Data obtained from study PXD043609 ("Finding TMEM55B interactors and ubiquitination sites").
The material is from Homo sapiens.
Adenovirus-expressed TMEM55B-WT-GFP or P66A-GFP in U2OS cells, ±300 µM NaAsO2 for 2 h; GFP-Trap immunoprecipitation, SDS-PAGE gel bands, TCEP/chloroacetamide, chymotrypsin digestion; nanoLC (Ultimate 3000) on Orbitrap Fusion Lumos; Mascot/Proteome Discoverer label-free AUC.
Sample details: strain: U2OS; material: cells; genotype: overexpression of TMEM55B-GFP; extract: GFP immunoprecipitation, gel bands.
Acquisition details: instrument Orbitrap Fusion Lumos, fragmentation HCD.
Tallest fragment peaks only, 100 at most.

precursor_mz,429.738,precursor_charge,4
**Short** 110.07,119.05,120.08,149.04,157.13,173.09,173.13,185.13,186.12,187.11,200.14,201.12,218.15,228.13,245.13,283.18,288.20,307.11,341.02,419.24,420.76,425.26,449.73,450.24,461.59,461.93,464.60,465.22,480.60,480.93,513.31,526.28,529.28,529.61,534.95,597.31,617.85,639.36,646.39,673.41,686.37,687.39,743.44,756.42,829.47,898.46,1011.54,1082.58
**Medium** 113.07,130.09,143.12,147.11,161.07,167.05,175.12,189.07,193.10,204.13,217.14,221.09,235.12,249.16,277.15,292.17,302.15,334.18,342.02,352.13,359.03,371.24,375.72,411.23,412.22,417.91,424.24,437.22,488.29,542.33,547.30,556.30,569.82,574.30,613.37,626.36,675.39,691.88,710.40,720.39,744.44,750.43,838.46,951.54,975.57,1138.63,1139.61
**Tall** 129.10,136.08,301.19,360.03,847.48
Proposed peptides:
1. LYGMIYKPHALQPGK	99%
Chemical formula: C81H126N20O19S | Matched intensity: 67% | Taxon: Homo sapiens | Order taken from the database: L11-Q12
Marked peaks: 147.11 is y1; 204.13 is y2; 301.19 is y3; 542.33 is y5; 613.37 is y6; 750.43 is y7; 375.72 is y7 2+; 847.48 is y8; 424.24 is y8 2+; 975.57 is y9; 488.29 is y9 2+; 1138.63 is y10; 569.82 is y10 2+; 626.36 is y11 2+; 417.91 is y11 3+; 691.88 is y12 2+; 461.59 is y12 3+; 720.39 is y13 2+; 480.60 is y13 3+; 534.95 is y14 3+; 277.15 is b2; 334.18 is b3; 465.22 is b4; 129.10 is y1-H2O; 130.09 is y1-NH3; 186.12 is y2-H2O; 187.11 is y2-NH3; 283.18 is y3-H2O; 411.23 is y4-H2O; 412.22 is y4-NH3; 617.85 is y11-NH3 2+; 249.16 is a2; 437.22 is a4; 157.13 is internal AL-CO; 161.07 is internal GM-CO; 185.13 is internal AL; 189.07 is internal GM; 193.10 is internal YG-CO; 217.14 is internal MI-CO; 221.09 is internal YG; 235.12 is internal PH; 245.13 is internal MI; 292.17 is internal YK; 302.15 is internal GMI; 352.13 is internal YGM; 419.24 is internal PHAL; 450.24 is internal HALQ; 526.28 is internal YKPH; 547.30 is internal PHALQ; 110.07 is imm H; 136.08 is imm Y; 461.93 is y12 3+ isotope; 480.93 is y13 3+ isotope